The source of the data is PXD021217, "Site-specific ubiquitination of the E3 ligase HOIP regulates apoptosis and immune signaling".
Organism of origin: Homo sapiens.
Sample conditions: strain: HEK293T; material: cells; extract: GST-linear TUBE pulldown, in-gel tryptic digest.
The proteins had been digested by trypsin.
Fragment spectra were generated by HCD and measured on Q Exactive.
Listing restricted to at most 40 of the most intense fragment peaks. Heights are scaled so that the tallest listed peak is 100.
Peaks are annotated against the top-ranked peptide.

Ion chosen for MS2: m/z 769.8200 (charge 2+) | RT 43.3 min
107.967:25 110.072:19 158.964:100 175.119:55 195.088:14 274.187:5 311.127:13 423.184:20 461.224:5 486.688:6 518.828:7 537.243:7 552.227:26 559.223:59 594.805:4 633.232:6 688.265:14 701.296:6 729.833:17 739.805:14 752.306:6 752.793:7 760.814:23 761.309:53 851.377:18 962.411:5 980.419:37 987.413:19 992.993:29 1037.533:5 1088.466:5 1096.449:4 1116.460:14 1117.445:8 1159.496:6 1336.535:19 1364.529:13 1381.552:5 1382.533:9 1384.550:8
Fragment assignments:
175.119,y1+
274.187,y2+
423.184,y3+
552.227,y4+
851.377,y7+
980.419,y8+
701.296,y12++
195.088,b2+
559.223,b5+
688.265,b6+
987.413,b9+
1116.460,b10+
633.232,b11++
1364.529,b12+
962.411,y8-H2O+
1384.550,y12-NH3+
1088.466,a10+
1336.535,a12+
760.814,precursor-H2O++
761.309,precursor-NH3++
110.072,imm H
Call: HGNLDEAVEEC[Methylthio]VR, carrying a sodium ion in place of a proton (+21.982 Da) at an undetermined site
Match confidence: low
Measured neutral mass: 1537.625 Da